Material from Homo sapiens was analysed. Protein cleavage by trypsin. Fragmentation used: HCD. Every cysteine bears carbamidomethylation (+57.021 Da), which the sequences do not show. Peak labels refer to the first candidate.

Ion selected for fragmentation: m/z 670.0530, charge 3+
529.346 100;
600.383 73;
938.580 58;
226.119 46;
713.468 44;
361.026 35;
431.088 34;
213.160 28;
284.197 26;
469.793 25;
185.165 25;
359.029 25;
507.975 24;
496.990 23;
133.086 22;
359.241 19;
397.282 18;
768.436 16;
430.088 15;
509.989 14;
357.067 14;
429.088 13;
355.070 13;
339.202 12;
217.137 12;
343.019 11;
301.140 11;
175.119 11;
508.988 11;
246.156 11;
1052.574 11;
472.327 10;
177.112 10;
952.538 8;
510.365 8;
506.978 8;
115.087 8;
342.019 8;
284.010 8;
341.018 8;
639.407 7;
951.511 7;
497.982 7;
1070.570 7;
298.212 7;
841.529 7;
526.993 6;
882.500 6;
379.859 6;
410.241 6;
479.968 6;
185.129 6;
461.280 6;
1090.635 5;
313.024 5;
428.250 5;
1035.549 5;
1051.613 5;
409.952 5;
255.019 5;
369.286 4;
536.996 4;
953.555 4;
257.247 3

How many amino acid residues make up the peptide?
It has 19 residues.

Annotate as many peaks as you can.
y1 +R 175.119, y2 +A 246.156, y3 +L 359.241, y4 +I 472.327, y5 +G 529.346, y6 +A 600.383, y7 +L 713.468, y8 +Q 841.529, y9 +P 938.580, y9(2+) 469.793, b2 +VL 213.160, b3 +A 284.197, b4 +L 397.282, b5 +L 510.365, b6 +E 639.407, b8 +EN 882.500, b10 +ST 1070.570, y9-NH3(2+) 461.280, b9-H2O 951.511, a2 185.165, a4 369.286, int LA 185.129, int PQ 226.119, int LAL 298.212, int PQL 339.202, int PQLA 410.241

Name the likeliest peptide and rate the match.
VLALLEENSTPQLAGILAR
Match probability: 0.99